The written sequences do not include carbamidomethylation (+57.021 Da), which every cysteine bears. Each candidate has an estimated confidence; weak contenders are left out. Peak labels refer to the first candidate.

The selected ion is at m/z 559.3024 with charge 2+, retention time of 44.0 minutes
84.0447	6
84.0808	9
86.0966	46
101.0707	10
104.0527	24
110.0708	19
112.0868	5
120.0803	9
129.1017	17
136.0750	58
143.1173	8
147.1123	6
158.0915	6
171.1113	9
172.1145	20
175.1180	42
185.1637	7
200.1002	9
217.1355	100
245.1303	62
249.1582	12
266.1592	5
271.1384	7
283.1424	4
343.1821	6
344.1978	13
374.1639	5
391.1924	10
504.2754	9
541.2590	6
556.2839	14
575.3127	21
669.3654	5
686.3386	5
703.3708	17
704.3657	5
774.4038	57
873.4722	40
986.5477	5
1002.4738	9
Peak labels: 175.1180: y1 +R, 391.1924: y3 +SE, 504.2754: y4 +I, 575.3127: y5 +A, 703.3708: y6 +Q, 774.4038: y7 +A, 873.4722: y8 +V, 986.5477: y9 +L, 245.1303: b2 +ML, 344.1978: b3 +V, 158.0915: y1-NH3, 374.1639: y3-NH3, 686.3386: y6-NH3, 343.1821: y6-H2O 2+, 217.1355: a2, 143.1173: internal-VA-CO, 171.1113: internal-VA, 200.1002: internal-AQ, 271.1384: internal-AQA, 84.0447: imm E-H2O, 86.0966: imm L/I, 101.0707: imm Q, 104.0527: imm M, 112.0868: imm R-NH3
Ranked matches:
- MLVAQAISER [99%]
Modifications: none
Calculated mass: 1116.5961 Da
Intensity explained: 72%
Source protein: PIN domain-containing protein (NITMOv2_2772, A0A0K2GE00)
Taxon: Nitrospira moscoviensis
Order taken from the database: S8-E9

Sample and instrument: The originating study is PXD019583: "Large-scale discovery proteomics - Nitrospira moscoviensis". The sample under study is from Nitrospira moscoviensis. Conditions of this sample: run type: fraction series; strain: M-1; genome: NZ_CP011801.1; material: cells; medium: NOB mineral salts medium with nitrite; setting: membrane bioreactor, steady state; extract: soluble protein fraction, high pH reversed-phase fractionated; fraction: high pH fraction 4. Enzyme used for proteolysis: trypsin. Recorded on Q Exactive.